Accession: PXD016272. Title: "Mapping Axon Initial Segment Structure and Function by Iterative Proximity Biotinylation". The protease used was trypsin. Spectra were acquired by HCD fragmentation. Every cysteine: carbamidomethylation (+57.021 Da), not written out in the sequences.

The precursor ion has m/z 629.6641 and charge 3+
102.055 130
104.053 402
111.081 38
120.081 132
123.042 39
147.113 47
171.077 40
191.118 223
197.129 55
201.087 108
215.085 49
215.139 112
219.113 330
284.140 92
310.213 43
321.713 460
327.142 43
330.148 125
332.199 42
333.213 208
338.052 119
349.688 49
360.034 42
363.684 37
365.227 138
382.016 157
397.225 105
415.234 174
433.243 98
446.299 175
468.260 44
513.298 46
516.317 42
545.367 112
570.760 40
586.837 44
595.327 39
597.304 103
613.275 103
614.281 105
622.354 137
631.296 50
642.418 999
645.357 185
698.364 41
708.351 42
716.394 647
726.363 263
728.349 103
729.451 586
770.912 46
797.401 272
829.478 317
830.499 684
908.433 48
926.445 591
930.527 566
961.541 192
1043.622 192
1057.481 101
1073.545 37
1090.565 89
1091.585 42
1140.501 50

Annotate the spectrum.
mz,ion
147.113,y1 +K
333.213,y3 +SV
446.299,y4 +I
545.367,y5 +V
642.418,y6 +P
321.713,y6(2+)
729.451,y7 +S
365.227,y7(2+)
830.499,y8 +T
961.541,y9 +M
330.148,b3 +MPT
613.275,b5 +PW
726.363,b6 +L
797.401,b7 +A
926.445,b8 +E
1057.481,b9 +M
215.139,y4-NH3(2+)
1073.545,y10-NH3
770.912,y14-NH3(2+)
708.351,b6-H2O
908.433,b8-H2O
197.129,internal PV
201.087,internal AE
284.140,internal PW
310.213,internal PVI
397.225,internal PWL
468.260,internal PWLA
595.327,internal PTPWL
597.304,internal PWLAE
102.055,E immonium
104.053,M immonium

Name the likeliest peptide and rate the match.
MPTPWLAEMTSPVISVK
Reliability: almost certain, 99%

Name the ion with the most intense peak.
The ion at m/z 642.418 is y6, corresponding to the last 6 residues (PVISVK), charge 1+.

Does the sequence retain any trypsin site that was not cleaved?
Count: 0.

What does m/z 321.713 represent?
m/z 321.713 = y6(2+); the last 6 residues (PVISVK), charge 2+.